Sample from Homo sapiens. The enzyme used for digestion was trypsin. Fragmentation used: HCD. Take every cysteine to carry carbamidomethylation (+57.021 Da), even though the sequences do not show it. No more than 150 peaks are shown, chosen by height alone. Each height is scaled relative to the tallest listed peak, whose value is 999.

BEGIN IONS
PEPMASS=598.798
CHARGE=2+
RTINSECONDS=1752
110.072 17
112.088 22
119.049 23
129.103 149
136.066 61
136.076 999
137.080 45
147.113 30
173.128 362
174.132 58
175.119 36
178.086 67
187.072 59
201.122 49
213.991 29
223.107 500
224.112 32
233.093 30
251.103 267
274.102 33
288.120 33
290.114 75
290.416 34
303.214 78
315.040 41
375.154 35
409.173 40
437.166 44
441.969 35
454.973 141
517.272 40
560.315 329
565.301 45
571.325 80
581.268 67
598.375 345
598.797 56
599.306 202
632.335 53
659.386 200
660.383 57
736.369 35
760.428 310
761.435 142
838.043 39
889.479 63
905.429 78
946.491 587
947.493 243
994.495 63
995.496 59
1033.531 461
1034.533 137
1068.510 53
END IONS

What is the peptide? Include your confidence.
YSGETVQERK (prob. 99%)

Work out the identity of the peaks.
112.088: R-NH3 immonium, 129.103: y1-H2O, 136.076: Y immonium, 137.080: Y immonium isotope, 147.113: y1, 173.128: int. TV-CO, 174.132: int. TV-CO isotope, 187.072: int. GE, 201.122: int. TV, 223.107: a2, 224.112: a2 isotope, 233.093: b2-H2O, 251.103: b2, 274.102: int. SGE, 288.120: int. GET, 290.114: b3-H2O, 303.214: y2, 375.154: int. SGET, 409.173: a4, 437.166: b4, 517.272: y9(2+), 560.315: y4, 598.797: p(2+), 659.386: y5, 660.383: y5 isotope, 760.428: y6, 761.435: y6 isotope, 889.479: y7, 946.491: y8, 947.493: y8 isotope, 1033.531: y9, 1034.533: y9 isotope